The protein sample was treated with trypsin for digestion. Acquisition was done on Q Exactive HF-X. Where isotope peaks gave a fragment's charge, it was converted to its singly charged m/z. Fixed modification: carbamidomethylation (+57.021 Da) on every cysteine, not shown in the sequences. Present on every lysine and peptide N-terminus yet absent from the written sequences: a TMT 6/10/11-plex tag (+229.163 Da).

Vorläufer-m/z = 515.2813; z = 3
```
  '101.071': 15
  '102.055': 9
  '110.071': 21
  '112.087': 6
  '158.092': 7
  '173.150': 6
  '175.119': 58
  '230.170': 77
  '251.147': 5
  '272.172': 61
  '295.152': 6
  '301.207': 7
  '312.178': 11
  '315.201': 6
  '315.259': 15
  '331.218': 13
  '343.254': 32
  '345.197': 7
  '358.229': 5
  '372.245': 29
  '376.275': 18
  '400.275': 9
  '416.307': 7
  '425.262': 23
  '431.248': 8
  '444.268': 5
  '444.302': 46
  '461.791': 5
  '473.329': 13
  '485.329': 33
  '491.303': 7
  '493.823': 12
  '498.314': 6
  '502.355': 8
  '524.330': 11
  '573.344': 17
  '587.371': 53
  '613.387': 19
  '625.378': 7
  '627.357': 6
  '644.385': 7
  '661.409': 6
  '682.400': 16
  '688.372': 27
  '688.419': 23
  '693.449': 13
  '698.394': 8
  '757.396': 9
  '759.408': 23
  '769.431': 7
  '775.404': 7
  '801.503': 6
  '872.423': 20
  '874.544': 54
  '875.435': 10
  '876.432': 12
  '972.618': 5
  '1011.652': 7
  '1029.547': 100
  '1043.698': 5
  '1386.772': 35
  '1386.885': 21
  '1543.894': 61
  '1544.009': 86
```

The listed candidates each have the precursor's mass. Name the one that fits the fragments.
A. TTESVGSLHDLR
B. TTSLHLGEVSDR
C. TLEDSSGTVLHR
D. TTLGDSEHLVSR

Candidate C: TLEDSSGTVLHR. Matched b and y ions: 2 for A, 4 for B, 12 for C and 2 for D.

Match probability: 99%
Ions assigned: 102.06 imm E, 110.07 imm H, 112.09 imm R-NH3, 158.09 y1-NH3, 175.12 y1, 230.17 tag ion, 295.15 y2-NH3, 312.18 y2, 331.22 b1, 416.31 a2, 425.26 y3, 444.30 b2, 524.33 y4, 573.34 b3, 625.38 y5, 682.40 y6, 688.37 b4, 757.40 b5-H2O, 769.43 y7, 775.40 b5